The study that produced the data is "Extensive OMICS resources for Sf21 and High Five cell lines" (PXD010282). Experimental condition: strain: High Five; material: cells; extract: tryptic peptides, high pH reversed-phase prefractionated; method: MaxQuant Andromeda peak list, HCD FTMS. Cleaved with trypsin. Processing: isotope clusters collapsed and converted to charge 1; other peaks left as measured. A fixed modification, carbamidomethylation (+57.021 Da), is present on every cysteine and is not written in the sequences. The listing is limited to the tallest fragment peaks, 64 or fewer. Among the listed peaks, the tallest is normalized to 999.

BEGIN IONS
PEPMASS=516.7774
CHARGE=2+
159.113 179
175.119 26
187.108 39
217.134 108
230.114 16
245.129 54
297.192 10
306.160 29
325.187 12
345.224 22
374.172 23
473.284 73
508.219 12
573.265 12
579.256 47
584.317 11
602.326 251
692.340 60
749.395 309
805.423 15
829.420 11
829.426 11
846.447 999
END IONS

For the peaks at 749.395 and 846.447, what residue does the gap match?
That is a gap of 97.052, so it matches proline (P) (residue mass 97.053).

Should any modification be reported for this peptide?
The answer is no.

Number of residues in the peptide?
Peptide length = 9 residues.

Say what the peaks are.
y1 +R: 175.119
y3 +AV: 345.224
y4 +Q: 473.284
y5 +E: 602.326
y6 +F: 749.395
y7 +P: 846.447
b2 +SV: 187.108
y5-H2O: 584.317
y7-NH3: 829.420
a2: 159.113
int(PF-CO): 217.134
int(PF): 245.129
int(PFE): 374.172
int(PFEQA): 573.265

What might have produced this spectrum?
1) SVPFEQAVR [confident]

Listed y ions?
y1, y3, y4, y5, y6 and y7.

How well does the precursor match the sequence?
The m/z should be 516.7773 in theory, so the error is +0.2 ppm.